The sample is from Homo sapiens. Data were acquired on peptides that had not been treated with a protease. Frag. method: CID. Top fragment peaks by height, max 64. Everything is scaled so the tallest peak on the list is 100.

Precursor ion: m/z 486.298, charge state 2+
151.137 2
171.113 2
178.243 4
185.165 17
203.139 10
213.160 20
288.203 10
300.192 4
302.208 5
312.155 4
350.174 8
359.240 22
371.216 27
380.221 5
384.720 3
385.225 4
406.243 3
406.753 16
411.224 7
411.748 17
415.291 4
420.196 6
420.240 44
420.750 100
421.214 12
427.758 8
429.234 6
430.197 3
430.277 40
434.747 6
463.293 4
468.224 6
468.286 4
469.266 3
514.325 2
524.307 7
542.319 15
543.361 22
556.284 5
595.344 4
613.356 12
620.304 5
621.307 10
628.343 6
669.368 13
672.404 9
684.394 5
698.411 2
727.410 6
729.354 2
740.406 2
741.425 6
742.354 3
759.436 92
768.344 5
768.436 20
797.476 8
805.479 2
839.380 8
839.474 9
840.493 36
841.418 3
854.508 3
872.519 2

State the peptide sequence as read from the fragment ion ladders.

Precursor record: m/z 486.298 | charge 2+ | neutral mass 970.581 Da.

y series, C-terminal end first, starting from the mass of water plus a proton (19.018):
y2 288.203: +269.185 = a mass that would fit L/I + R
y3 359.240: +71.037 = A
y4 430.277: +71.037 = A
y5 543.361: +113.084 = L/I
y6 672.404: +129.043 = E
y7 759.436: +87.032 = S
y8 872.519: +113.083 = L/I
Subtract the last y ion from the whole peptide (MH+): 99.07 = V

Reading from the N-terminal end, the b series starts at a proton (1.007):
b2 213.160: +212.153 = a mass that would fit L/I + V
b3 300.192: +87.032 = S
b4 429.234: +129.042 = E
b5 542.319: +113.085 = L/I
b6 613.356: +71.037 = A
b7 684.394: +71.038 = A
b8 840.493: +156.099 = R
The last b ion falls 113.09 short of MH+ minus water, which corresponds to L/I

The match is VLSELAARL (calculated mass 970.581 Da). Caveat: nothing in these steps tells L from I.

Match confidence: firm
Ions assigned:
185.165,a2
213.160,b2
288.203,y2
300.192,b3
359.240,y3
371.216,y7-H2O^2
380.221,y7^2
411.224,b4-H2O
411.748,b8-H2O^2
420.750,b8^2
427.758,y8-H2O^2
429.234,b4
430.277,y4
514.325,a5
524.307,b5-H2O
542.319,b5
543.361,y5
595.344,b6-H2O
613.356,b6
672.404,y6
684.394,b7
741.425,y7-H2O
759.436,y7
840.493,b8
854.508,y8-H2O
872.519,y8
Likely interfering peptide: DRNAVIVAL (2+), giving y2 203.139, y3 302.208, y4 415.291, b5 556.284, b6 669.368, b7 768.436, b8 839.474